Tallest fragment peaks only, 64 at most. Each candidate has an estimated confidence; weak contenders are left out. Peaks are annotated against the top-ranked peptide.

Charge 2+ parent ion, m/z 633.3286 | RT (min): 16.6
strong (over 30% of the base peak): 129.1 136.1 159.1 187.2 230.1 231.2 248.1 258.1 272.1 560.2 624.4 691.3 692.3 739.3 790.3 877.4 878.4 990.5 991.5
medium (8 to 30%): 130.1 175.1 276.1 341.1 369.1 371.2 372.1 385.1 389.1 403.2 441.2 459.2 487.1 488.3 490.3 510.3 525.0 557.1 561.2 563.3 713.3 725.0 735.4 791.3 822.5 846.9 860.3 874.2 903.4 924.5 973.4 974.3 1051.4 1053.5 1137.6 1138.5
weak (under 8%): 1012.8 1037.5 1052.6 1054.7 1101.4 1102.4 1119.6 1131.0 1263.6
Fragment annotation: 129.1 [y1-H2O], 248.1 [a2], 258.1 [b2-H2O or y2-NH3], 276.1 [b2], 371.2 [b3-H2O], 372.1 [b3-NH3], 385.1 [y3-H2O], 389.1 [b3], 403.2 [y3], 459.2 [b4-NH3], 490.3 [y4], 624.4 [precursor-H2O²⁺], 691.3 [y6], 692.3 [y6 iso1], 790.3 [y7], 791.3 [y7 iso1], 860.3 [y8-NH3], 877.4 [y8], 878.4 [y8 iso1], 973.4 [b9-H2O or y9-NH3], 990.5 [y9], 991.5 [y9 iso1], 1101.4 [b10-H2O], 1137.6 [y10]
What it could be:
1) QFLSVSNSQQK - confident, 99%
Molecular formula: C54H88N16O19 | Monoisotopic mass: 1264.6412 Da | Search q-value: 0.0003 | Protein match: Translation initiation factor eIF2B subunit gamma (eif2b3.L, A0A8J1MVN3) | Residues: 245-255 | Species: Xenopus laevis | Observed mass: 1264.643 Da

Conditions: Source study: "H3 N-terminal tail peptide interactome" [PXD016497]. The material is from Xenopus laevis. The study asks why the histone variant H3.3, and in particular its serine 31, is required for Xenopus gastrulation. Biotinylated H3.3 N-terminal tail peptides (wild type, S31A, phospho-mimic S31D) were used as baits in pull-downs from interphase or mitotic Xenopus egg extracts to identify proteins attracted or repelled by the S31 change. The sample: material: egg extract; extract: biotinylated H3.3 N-terminal tail peptide pull-down, streptavidin beads. Proteins were proteolysed with trypsin. Measured on Orbitrap Fusion (HCD). Fragment tolerance: 0.5 m/z.